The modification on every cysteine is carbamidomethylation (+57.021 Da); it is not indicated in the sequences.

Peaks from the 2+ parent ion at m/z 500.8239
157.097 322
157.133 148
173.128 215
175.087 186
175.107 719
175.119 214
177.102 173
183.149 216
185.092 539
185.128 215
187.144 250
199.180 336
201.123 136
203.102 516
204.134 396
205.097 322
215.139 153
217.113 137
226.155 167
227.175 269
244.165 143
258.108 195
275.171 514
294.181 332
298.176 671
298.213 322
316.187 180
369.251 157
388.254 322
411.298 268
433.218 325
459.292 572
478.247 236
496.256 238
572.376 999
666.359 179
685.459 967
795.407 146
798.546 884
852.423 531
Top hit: TTLLLALAGK
Chance of being right: 80%
Close rivals: TTLLIALAGK (confidence 15%)
Mass alone cannot separate the I and L versions.
Precursor neutral mass: 999.633 Da
Interpreted peaks (best match): 157.133: internal LA-CO, 175.107: a(2), 185.092: b(2)-H2O, 185.128: internal LA, 187.144: internal TL-CO, 199.180: internal LL-CO, 203.102: b(2), 204.134: y(2), 215.139: internal TL, 227.175: internal LL, 275.171: y(3), 298.176: b(3)-H2O, 298.213: internal LLA, 316.187: b(3), 369.251: internal LALA, 388.254: y(4), 411.298: internal LLLA, 459.292: y(5), 572.376: y(6), 685.459: y(7), 798.546: y(8)

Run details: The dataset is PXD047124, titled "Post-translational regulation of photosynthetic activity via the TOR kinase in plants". Biological source: Nicotiana benthamiana. Sample conditions: material: leaf; treatment: biotin labelling; time: 30 min; extract: streptavidin enrichment of biotinylated proteins. The proteins underwent trypsin digestion. Instrument and fragmentation method: Q Exactive, HCD.